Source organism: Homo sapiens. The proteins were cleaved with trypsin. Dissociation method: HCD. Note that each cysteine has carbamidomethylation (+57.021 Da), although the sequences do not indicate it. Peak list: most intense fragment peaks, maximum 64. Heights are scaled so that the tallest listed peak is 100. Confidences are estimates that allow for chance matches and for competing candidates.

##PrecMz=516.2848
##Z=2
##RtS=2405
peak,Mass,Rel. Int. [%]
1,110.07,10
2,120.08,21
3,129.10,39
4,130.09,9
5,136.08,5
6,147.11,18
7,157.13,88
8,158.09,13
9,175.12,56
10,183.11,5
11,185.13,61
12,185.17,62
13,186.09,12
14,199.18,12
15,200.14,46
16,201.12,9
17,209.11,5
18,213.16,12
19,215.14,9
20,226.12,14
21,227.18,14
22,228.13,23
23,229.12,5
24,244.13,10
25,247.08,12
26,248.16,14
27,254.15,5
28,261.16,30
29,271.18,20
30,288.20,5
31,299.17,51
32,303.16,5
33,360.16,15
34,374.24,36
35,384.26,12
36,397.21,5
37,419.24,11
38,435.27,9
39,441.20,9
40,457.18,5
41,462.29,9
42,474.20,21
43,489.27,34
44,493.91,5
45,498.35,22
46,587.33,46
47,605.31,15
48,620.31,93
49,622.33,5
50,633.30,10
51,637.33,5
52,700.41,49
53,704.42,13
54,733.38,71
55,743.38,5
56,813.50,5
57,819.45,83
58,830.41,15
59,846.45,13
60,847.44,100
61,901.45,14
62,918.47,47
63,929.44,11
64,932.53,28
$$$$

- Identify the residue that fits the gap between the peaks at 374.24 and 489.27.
  The peaks are 115.03 apart, matching aspartate (D) with residue mass 115.03.

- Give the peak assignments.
  129.10 y1-18, 130.09 y1-17, 147.11 y1, 157.13 a2, 158.09 int. AN-28, 185.13 b2, 186.09 int. AN, 200.14 int. NI-28, 201.12 int. DL-28, 228.13 int. NI, 229.12 int. DL, 244.13 y2-17, 247.08 int. MD, 261.16 y2, 271.18 a3, 299.17 b3, 360.16 int. IMD, 374.24 y3, 474.20 int. NIMD, 489.27 y4, 620.31 y5, 830.41 y7-17, 847.44 y7, 901.45 y8-17, 918.47 y8

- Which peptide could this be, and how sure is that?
  LANIMDLNK
Reliability: 99%

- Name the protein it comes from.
  Serine/threonine-protein phosphatase with EF-hands 1 (PPEF1, O14829), residues 614 to 622.